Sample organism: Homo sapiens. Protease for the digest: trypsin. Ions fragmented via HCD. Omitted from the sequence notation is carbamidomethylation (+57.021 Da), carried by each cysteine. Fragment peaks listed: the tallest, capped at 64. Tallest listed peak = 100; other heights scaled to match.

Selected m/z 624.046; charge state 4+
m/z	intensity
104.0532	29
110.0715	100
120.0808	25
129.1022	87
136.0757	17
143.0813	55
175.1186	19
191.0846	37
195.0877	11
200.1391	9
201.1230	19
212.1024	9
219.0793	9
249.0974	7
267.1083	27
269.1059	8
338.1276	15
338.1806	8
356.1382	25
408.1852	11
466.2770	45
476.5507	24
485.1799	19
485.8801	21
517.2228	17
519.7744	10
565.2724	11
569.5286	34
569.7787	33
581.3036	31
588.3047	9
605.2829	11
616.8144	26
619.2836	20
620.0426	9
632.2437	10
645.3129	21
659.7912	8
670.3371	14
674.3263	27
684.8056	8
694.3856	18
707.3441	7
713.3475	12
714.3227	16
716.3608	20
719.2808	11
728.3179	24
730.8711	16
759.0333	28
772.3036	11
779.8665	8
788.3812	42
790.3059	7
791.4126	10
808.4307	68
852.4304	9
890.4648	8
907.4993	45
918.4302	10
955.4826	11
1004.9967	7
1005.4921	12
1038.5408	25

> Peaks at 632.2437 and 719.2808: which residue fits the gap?
Delta = 87.0371; match: serine (S) (residue mass 87.0320).

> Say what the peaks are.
{"104.0532": "M immonium", "110.0715": "H immonium", "120.0808": "F immonium", "136.0757": "Y immonium", "175.1186": "y1", "191.0846": "a2", "195.0877": "int. GH", "200.1391": "int. AK", "219.0793": "b2", "249.0974": "int. HE-H2O", "267.1083": "int. HE", "269.1059": "int. MH", "338.1276": "b3-H2O", "338.1806": "y2", "356.1382": "b3", "466.2770": "y3", "485.1799": "b4", "485.8801": "b13³⁺", "517.2228": "b9²⁺", "519.7744": "y8²⁺", "569.5286": "y19⁴⁺", "569.7787": "y19⁴⁺ 13C", "581.3036": "y4", "588.3047": "y9²⁺", "616.8144": "y10²⁺", "632.2437": "b5", "659.7912": "b12²⁺", "670.3371": "y17³⁺", "674.3263": "y11²⁺", "694.3856": "y5", "713.3475": "y18³⁺", "719.2808": "b6", "728.3179": "b13²⁺", "730.8711": "y12²⁺", "759.0333": "y19³⁺", "772.3036": "b7-H2O", "779.8665": "y13-NH3²⁺", "788.3812": "y13²⁺", "808.4307": "y6", "852.4304": "y14²⁺", "890.4648": "y7-NH3", "907.4993": "y7", "1004.9967": "y17²⁺", "1005.4921": "y17²⁺ 13C", "1038.5408": "y8"}

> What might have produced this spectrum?
SMHEFSAKDIDGHMVNLDKYR [high]